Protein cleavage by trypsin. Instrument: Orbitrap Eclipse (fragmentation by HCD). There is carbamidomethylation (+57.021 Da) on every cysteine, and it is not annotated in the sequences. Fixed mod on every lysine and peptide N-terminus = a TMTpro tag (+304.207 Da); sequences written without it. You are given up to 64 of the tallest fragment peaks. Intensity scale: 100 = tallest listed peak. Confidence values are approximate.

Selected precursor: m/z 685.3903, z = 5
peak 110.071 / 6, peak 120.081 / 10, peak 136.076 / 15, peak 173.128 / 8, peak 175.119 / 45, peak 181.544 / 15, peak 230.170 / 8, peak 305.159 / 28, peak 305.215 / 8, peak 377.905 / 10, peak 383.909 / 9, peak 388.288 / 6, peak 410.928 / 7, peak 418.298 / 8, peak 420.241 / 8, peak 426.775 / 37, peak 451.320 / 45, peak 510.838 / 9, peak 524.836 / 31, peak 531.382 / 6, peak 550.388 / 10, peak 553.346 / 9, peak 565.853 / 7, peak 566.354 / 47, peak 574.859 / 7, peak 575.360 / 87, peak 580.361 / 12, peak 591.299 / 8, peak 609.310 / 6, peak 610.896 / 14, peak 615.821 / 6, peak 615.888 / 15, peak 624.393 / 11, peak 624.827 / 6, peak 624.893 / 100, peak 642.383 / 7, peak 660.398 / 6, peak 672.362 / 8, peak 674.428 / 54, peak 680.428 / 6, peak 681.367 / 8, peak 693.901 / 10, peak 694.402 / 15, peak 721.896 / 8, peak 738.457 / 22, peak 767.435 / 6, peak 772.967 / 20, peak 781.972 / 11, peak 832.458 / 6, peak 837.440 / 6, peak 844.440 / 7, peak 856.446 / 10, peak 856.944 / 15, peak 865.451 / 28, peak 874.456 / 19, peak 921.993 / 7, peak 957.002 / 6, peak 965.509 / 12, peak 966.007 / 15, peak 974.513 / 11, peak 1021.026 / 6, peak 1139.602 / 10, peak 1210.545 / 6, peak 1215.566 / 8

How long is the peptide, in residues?
Number of residues: 25.

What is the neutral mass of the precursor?
A neutral mass of 3421.915 Da follows from (m/z − 1.00728) × 5.

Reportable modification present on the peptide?
No, nothing to report.

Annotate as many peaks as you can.
Y immonium 136.076, y1 175.119, y4++ 305.159, cleaved tag 305.215, b1 420.241, b2++ 426.775, b4++ 524.836, b5-H2O++ 566.354, b5++ 575.360, y4-H2O 591.299, y4 609.310, y10-H2O++ 615.821, b6-H2O++ 615.888, y10++ 624.827, b6++ 624.893, y11-H2O++ 672.362, b7++ 674.428, y11++ 681.367, y12-H2O++ 721.896, b8++ 738.457, b9-H2O++ 772.967, b9++ 781.972, y14-NH3++ 837.440, y15-H2O++ 865.451, y15++ 874.456, y16-H2O++ 921.993, y17-H2O++ 965.509, y17-NH3++ 966.007, y17++ 974.513

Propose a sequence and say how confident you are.
  DKPVTVVQSIGTEVIGTLRPDYRDR, probability 0.99